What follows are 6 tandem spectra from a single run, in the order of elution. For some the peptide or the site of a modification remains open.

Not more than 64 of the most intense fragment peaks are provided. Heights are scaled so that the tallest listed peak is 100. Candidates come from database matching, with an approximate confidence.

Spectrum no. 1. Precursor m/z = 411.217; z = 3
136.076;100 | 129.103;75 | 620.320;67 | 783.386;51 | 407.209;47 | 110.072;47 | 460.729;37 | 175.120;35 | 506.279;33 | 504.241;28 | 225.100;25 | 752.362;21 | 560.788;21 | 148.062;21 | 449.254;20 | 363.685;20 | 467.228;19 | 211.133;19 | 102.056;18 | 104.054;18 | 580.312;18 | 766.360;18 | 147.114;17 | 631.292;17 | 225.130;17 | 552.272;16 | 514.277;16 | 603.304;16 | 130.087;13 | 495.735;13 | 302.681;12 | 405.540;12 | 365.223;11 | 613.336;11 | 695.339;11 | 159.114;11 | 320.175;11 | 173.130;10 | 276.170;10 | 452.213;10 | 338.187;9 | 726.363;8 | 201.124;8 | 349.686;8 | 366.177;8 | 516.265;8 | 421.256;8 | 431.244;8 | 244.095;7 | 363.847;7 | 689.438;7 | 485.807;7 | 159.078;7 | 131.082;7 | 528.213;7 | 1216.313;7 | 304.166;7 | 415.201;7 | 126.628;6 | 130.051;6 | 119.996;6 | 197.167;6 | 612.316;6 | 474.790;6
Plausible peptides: no confident match

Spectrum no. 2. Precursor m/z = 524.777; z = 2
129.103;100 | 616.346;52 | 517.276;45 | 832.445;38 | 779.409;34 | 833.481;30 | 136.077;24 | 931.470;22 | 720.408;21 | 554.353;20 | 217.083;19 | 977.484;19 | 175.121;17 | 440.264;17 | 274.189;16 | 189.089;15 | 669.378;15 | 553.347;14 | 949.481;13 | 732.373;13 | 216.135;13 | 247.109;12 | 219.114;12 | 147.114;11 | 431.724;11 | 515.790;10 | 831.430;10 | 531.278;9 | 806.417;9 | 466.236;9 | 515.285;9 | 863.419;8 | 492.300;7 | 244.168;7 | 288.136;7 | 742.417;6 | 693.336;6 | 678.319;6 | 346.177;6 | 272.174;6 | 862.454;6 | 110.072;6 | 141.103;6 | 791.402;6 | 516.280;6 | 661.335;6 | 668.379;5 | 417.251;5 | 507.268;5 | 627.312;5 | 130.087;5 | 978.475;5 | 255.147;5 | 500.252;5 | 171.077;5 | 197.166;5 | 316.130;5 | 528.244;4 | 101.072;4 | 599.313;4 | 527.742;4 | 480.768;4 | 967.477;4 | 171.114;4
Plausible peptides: {"VST[Dehydrated]YVNEVR": "probable", "VS[Dehydrated]TYVNEVR": "unlikely"}
Ion assignments, taking the likeliest candidate:
129.103;100 ? | 616.346;52 y(5) | 517.276;45 y(4) | 832.445;38 ? | 779.409;34 y(6) | 833.481;30 ? | 136.077;24 imm(Y) | 931.470;22 y(8)-H2O | 720.408;21 ? | 554.353;20 ? | 217.083;19 ? | 977.484;19 ? | 175.121;17 y(1) | 440.264;17 ? | 274.189;16 y(2) | 189.089;15 ? | 669.378;15 ? | 553.347;14 ? | 949.481;13 y(8) | 732.373;13 ? | 216.135;13 ? | 247.109;12 ? | 219.114;12 ? | 147.114;11 ? | 431.724;11 y(7)²⁺ | 515.790;10 ? | 831.430;10 ? | 531.278;9 ? | 806.417;9 ? | 466.236;9 y(8)-H2O²⁺ | 515.285;9 ? | 863.419;8 ? | 492.300;7 ? | 244.168;7 ? | 288.136;7 ? | 742.417;6 ? | 693.336;6 ? | 678.319;6 ? | 346.177;6 T[Dehydrated]YV internal | 272.174;6 ? | 862.454;6 y(7) | 110.072;6 ? | 141.103;6 ? | 791.402;6 ? | 516.280;6 ? | 661.335;6 ? | 668.379;5 ? | 417.251;5 ? | 507.268;5 ? | 627.312;5 ? | 130.087;5 ? | 978.475;5 ? | 255.147;5 ? | 500.252;5 y(4)-NH3 | 171.077;5 ? | 197.166;5 ? | 316.130;5 ? | 528.244;4 ? | 101.072;4 ? | 599.313;4 y(5)-NH3 | 527.742;4 ? | 480.768;4 ? | 967.477;4 ? | 171.114;4 ?

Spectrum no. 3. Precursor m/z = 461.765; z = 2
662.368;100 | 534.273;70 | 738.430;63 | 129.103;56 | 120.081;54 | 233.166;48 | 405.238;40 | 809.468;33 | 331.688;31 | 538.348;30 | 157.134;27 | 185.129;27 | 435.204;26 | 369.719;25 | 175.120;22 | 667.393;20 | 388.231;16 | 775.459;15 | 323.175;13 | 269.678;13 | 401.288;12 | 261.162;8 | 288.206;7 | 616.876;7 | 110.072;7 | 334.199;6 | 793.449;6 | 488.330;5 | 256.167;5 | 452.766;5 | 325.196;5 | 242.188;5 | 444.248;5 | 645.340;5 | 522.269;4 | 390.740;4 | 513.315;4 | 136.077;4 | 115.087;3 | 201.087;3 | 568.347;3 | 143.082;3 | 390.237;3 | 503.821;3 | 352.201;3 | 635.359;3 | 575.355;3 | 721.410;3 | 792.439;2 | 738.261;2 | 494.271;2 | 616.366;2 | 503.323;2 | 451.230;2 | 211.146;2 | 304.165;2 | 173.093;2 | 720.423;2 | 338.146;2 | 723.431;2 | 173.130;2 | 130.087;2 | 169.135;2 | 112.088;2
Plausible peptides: {"FLKVMER": "confident"}
Ion assignments:
662.368;100 y(5) | 534.273;70 y(4) | 738.430;63 ? | 129.103;56 ? | 120.081;54 imm(F) | 233.166;48 a(2) | 405.238;40 ? | 809.468;33 ? | 331.688;31 y(5)²⁺ | 538.348;30 ? | 157.134;27 ? | 185.129;27 ? | 435.204;26 y(3) | 369.719;25 ? | 175.120;22 y(1) | 667.393;20 ? | 388.231;16 y(6)²⁺ | 775.459;15 y(6) | 323.175;13 y(5)-NH3²⁺ | 269.678;13 ? | 401.288;12 ? | 261.162;8 b(2) | 288.206;7 ? | 616.876;7 ? | 110.072;7 ? | 334.199;6 ? | 793.449;6 ? | 488.330;5 b(4) | 256.167;5 ? | 452.766;5 ? | 325.196;5 ? | 242.188;5 LK internal | 444.248;5 ? | 645.340;5 y(5)-NH3 | 522.269;4 ? | 390.740;4 ? | 513.315;4 ? | 136.077;4 ? | 115.087;3 ? | 201.087;3 ? | 568.347;3 ? | 143.082;3 ? | 390.237;3 ? | 503.821;3 ? | 352.201;3 ? | 635.359;3 ? | 575.355;3 ? | 721.410;3 ? | 792.439;2 ? | 738.261;2 ? | 494.271;2 ? | 616.366;2 ? | 503.323;2 ? | 451.230;2 ? | 211.146;2 ? | 304.165;2 y(2) | 173.093;2 ? | 720.423;2 ? | 338.146;2 ? | 723.431;2 ? | 173.130;2 ? | 130.087;2 ? | 169.135;2 ? | 112.088;2 imm(R-NH3)

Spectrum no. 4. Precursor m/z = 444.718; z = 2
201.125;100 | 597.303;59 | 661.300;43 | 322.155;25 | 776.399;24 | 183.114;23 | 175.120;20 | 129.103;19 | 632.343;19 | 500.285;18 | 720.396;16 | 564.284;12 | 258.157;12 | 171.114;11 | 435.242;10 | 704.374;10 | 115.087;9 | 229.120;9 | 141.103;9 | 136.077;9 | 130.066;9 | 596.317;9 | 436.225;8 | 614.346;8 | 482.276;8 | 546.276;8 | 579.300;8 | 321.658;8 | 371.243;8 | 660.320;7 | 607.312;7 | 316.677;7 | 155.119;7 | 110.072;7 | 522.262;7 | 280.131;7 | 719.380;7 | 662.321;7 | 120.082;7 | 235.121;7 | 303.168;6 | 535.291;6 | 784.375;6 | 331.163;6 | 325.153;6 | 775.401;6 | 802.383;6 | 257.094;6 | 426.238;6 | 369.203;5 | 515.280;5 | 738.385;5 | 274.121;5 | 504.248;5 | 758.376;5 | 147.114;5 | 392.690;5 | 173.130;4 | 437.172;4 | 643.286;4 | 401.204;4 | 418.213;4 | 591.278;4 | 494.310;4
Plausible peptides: {"DLNE[Dehydrated]LM[Oxidation]R": "likely", "D[Dehydrated]LNELM[Oxidation]R": "unlikely"}
Ion assignments, taking the likeliest candidate:
201.125;100 a(2) | 597.303;59 ? | 661.300;43 ? | 322.155;25 y(2) | 776.399;24 ? | 183.114;23 ? | 175.120;20 y(1) | 129.103;19 ? | 632.343;19 ? | 500.285;18 ? | 720.396;16 ? | 564.284;12 ? | 258.157;12 y(2)-CH4SO | 171.114;11 ? | 435.242;10 y(3) | 704.374;10 ? | 115.087;9 ? | 229.120;9 b(2) | 141.103;9 ? | 136.077;9 ? | 130.066;9 ? | 596.317;9 y(5)-CH4SO | 436.225;8 ? | 614.346;8 ? | 482.276;8 y(4)-CH4SO | 546.276;8 y(4) | 579.300;8 ? | 321.658;8 y(5)-H2O²⁺ | 371.243;8 y(3)-CH4SO | 660.320;7 y(5) | 607.312;7 ? | 316.677;7 ? | 155.119;7 ? | 110.072;7 ? | 522.262;7 ? | 280.131;7 ? | 719.380;7 ? | 662.321;7 ? | 120.082;7 ? | 235.121;7 ? | 303.168;6 ? | 535.291;6 ? | 784.375;6 ? | 331.163;6 ? | 325.153;6 b(3)-H2O | 775.401;6 ? | 802.383;6 ? | 257.094;6 ? | 426.238;6 ? | 369.203;5 ? | 515.280;5 ? | 738.385;5 ? | 274.121;5 ? | 504.248;5 ? | 758.376;5 ? | 147.114;5 ? | 392.690;5 ? | 173.130;4 ? | 437.172;4 b(4)-NH3 | 643.286;4 y(5)-NH3 | 401.204;4 ? | 418.213;4 y(3)-NH3 | 591.278;4 ? | 494.310;4 ?

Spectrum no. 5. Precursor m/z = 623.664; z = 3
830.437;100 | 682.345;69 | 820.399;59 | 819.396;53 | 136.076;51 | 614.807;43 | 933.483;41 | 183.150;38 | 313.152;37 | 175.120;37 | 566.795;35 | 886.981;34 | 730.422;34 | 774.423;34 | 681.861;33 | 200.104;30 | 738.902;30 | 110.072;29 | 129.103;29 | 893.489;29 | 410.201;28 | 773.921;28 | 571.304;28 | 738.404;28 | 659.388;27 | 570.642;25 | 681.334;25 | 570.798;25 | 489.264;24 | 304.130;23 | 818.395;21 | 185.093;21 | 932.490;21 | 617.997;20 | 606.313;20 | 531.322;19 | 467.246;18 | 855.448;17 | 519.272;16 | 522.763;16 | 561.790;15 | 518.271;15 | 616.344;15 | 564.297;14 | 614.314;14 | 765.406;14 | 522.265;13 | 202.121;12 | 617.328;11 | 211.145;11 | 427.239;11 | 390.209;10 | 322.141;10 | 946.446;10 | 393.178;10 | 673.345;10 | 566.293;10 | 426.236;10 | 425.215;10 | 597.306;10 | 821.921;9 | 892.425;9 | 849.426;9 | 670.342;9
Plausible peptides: {"GTYALMGRPGFEEKRR as its M+1 isotope": "probable"}
Ion assignments:
830.437;100 ? | 682.345;69 ? | 820.399;59 ? | 819.396;53 ? | 136.076;51 imm(Y) | 614.807;43 ? | 933.483;41 ? | 183.150;38 ? | 313.152;37 ? | 175.120;37 y(1) | 566.795;35 ? | 886.981;34 ? | 730.422;34 ? | 774.423;34 y(13)²⁺ M+1 | 681.861;33 y(11)²⁺ | 200.104;30 ? | 738.902;30 y(12)²⁺ M+1 | 110.072;29 ? | 129.103;29 ? | 893.489;29 ? | 410.201;28 ? | 773.921;28 y(13)²⁺ | 571.304;28 ? | 738.404;28 y(12)²⁺ | 659.388;27 ? | 570.642;25 y(14)³⁺ | 681.334;25 ? | 570.798;25 ? | 489.264;24 ? | 304.130;23 b(3)-H2O | 818.395;21 ? | 185.093;21 ? | 932.490;21 ? | 617.997;20 ? | 606.313;20 ? | 531.322;19 ? | 467.246;18 ? | 855.448;17 y(14)²⁺ | 519.272;16 ? | 522.763;16 ? | 561.790;15 ? | 518.271;15 ? | 616.344;15 y(10)²⁺ | 564.297;14 ? | 614.314;14 ? | 765.406;14 y(13)-NH3²⁺ | 522.265;13 ? | 202.121;12 ? | 617.328;11 precursor-H2O³⁺ | 211.145;11 ? | 427.239;11 ? | 390.209;10 ? | 322.141;10 b(3) | 946.446;10 ? | 393.178;10 b(4) | 673.345;10 y(11)-NH3²⁺ | 566.293;10 ? | 426.236;10 ? | 425.215;10 ? | 597.306;10 ? | 821.921;9 ? | 892.425;9 ? | 849.426;9 ? | 670.342;9 ?

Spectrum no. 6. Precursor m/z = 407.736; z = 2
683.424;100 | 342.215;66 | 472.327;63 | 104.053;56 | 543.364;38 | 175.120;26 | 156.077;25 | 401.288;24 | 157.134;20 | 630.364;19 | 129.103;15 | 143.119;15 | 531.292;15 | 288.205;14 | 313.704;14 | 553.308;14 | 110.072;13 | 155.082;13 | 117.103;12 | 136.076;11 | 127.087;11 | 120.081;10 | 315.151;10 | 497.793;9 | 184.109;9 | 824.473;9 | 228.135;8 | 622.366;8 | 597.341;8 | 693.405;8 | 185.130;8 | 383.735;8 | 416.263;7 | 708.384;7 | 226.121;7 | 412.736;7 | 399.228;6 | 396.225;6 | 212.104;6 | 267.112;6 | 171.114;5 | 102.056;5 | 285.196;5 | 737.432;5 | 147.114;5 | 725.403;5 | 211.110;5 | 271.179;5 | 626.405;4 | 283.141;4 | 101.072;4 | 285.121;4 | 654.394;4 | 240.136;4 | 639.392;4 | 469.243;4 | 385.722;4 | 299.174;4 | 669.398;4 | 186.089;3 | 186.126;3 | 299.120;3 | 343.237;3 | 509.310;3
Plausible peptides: {"MGT[Dehydrated]AALLR": "probable"}
Ion assignments:
683.424;100 y(7) | 342.215;66 y(7)²⁺ | 472.327;63 y(4) | 104.053;56 imm(M) | 543.364;38 y(5) | 175.120;26 y(1) | 156.077;25 ? | 401.288;24 y(3) | 157.134;20 AL-CO internal | 630.364;19 ? | 129.103;15 ? | 143.119;15 ? | 531.292;15 ? | 288.205;14 y(2) | 313.704;14 y(6)²⁺ | 553.308;14 ? | 110.072;13 ? | 155.082;13 T[Dehydrated]A internal | 117.103;12 ? | 136.076;11 ? | 127.087;11 T[Dehydrated]A-CO internal | 120.081;10 ? | 315.151;10 ? | 497.793;9 ? | 184.109;9 ? | 824.473;9 ? | 228.135;8 ? | 622.366;8 ? | 597.341;8 ? | 693.405;8 ? | 185.130;8 AL internal | 383.735;8 ? | 416.263;7 ? | 708.384;7 ? | 226.121;7 T[Dehydrated]AA internal | 412.736;7 ? | 399.228;6 ? | 396.225;6 ? | 212.104;6 GT[Dehydrated]A internal | 267.112;6 ? | 171.114;5 ? | 102.056;5 ? | 285.196;5 ? | 737.432;5 ? | 147.114;5 ? | 725.403;5 ? | 211.110;5 ? | 271.179;5 y(2)-NH3 | 626.405;4 y(6) | 283.141;4 GT[Dehydrated]AA internal | 101.072;4 ? | 285.121;4 ? | 654.394;4 ? | 240.136;4 ? | 639.392;4 ? | 469.243;4 ? | 385.722;4 ? | 299.174;4 ? | 669.398;4 ? | 186.089;3 ? | 186.126;3 ? | 299.120;3 ? | 343.237;3 ? | 509.310;3 ?

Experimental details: The origin of the sample is Acididesulfobacillus acetoxydans. Sample details: strain: DSM 29876; material: cells; medium: anoxic basal medium with glycerol and yeast extract; time: mid-exponential phase; treatment: sulfate as electron acceptor (20 mM sulfate). The sample was digested using trypsin. The measurements used Orbitrap Exploris 480 as the mass spectrometer and HCD for fragmentation.